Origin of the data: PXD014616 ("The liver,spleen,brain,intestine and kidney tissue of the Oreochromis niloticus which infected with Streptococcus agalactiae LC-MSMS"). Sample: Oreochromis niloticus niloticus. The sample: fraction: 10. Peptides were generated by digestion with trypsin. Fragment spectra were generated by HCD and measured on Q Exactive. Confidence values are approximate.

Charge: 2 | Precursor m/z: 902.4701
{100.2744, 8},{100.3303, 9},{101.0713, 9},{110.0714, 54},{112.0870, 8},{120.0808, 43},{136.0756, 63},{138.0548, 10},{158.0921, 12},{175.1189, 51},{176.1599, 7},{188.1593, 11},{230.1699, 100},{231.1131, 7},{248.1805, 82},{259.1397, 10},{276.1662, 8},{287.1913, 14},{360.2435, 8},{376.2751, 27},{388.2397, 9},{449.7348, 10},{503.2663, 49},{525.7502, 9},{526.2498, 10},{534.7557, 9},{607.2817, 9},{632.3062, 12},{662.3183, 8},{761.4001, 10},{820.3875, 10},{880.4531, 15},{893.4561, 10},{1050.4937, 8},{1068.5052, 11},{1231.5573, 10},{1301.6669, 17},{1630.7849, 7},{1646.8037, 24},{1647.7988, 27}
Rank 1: [TMT6plex]-GTDESTFTYILATR, very strong
Calculated mass: 1802.9253 Da
Bond coverage: 9 of 13
Source protein: Annexin (anxa13, A0A669D3E7)
Protein positions: 187-200
Organism: Oreochromis niloticus
Termini: one end was not made by the enzyme
Residues whose order the peaks leave open: S5-T6, F7-T8, I10-A12
Interpreted peaks: 112.0870 [imm. R-NH3], 120.0808 [imm. F], 136.0756 [imm. Y], 158.0921 [y(1)-NH3], 175.1189 [y(1)], 230.1699 [whole tag], 259.1397 [y(2)-NH3], 276.1662 [y(2)], 287.1913 [b(1)], 360.2435 [a(2)], 388.2397 [b(2)], 503.2663 [b(3)], 632.3062 [b(4)], 820.3875 [b(6)], 893.4561 [precursor-H2O(2+)], 1050.4937 [b(8)-H2O], 1068.5052 [b(8)], 1231.5573 [b(9)], 1301.6669 [y(11)]